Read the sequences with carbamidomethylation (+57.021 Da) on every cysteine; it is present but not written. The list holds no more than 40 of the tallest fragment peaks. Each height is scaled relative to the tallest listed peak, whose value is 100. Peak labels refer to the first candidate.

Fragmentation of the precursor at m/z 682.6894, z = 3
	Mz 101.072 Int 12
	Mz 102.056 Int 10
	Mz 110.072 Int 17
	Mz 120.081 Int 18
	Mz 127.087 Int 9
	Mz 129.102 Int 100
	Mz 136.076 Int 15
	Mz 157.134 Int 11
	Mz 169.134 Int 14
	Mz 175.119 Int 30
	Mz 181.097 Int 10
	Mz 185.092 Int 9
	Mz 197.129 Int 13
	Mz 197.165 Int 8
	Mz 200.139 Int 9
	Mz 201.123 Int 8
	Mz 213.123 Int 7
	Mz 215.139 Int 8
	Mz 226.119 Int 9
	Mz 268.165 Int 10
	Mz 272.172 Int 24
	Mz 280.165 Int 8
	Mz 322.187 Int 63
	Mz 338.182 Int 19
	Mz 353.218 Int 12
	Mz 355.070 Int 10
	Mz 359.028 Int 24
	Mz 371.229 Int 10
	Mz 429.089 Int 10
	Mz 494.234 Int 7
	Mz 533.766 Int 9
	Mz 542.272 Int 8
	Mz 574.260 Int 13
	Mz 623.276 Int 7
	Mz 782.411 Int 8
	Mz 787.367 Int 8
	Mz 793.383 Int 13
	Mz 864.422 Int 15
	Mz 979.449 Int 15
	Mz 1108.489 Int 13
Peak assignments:
* 175.12 = y1
* 322.19 = y2
* 494.23 = y4
* 623.28 = y5
* 793.38 = y7
* 864.42 = y8
* 979.45 = y9
* 1108.49 = y10
* 371.23 = b3
* 353.22 = b3-18
* 268.17 = PVA internal
* 102.06 = imm E
* 120.08 = imm F
Likeliest peptide: KLEPVATAKEDAGLEGDFR, 99%
PTMs: none
Formula: C89H144N24O31
Theoretical neutral mass: 2045.0429 Da
Intensity explained: 36%
Bonds covered: 9 of 18
Protein: Tyrosine-protein kinase Fgr (FGR, P09769)
Location: 8-26
Precursor neutral mass: 2045.046 Da
Stretches of unproven order: K1-E3, P4-K9, G13-L14, G16-D17

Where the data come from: Species of origin: Homo sapiens. Sample conditions: material: peripheral blood mononuclear cells; treatment: untreated control; extract: cytoplasmic proteins; method: LC-MS/MS, Q Exactive. Protease: trypsin. Ions fragmented via HCD.